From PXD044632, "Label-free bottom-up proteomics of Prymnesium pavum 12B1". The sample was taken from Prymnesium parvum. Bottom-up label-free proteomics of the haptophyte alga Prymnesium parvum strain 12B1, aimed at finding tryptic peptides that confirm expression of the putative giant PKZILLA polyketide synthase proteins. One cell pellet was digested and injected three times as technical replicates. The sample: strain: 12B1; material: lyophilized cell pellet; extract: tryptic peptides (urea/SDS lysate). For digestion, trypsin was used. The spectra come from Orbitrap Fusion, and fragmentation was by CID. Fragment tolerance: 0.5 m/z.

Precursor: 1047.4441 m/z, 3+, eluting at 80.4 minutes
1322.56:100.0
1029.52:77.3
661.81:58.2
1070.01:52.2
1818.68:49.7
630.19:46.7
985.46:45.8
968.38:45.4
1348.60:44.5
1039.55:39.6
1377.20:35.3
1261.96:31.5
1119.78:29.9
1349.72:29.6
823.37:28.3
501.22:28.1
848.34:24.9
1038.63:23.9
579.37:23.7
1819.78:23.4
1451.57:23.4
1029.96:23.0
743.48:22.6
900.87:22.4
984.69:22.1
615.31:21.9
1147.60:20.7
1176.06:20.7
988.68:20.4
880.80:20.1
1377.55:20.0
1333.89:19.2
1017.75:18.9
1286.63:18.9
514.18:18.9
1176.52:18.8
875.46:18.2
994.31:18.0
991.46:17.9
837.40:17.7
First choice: GTTQSDEALVDEAKDEEPADSEEDDFAAR, probability 90%
Modified residues: none; Elemental formula: C127H194N34O59; Mass error: -3.8 ppm; Organism: Prymnesium parvum; Residues whose order the peaks leave open: G1-Q4, D6-A8, D11-K14, D15-E16, P18-A19, S21-E22, E23-D24, D25-R29
Interpreted peaks: 579.37 = y5; 661.81 = y12(2+); 823.37 = y7; 848.34 = y15(2+); 875.46 = a9; 900.87 = b17-18(2+); 994.31 = b19(2+); 1039.55 = y9; 1070.01 = y19(2+); 1119.78 = y20(2+); 1176.06 = y21(2+); 1322.56 = y12; 1333.89 = y24(2+); 1377.20 = y25(2+); 1451.57 = y13; 1818.68 = b17; 1819.78 = b17 13C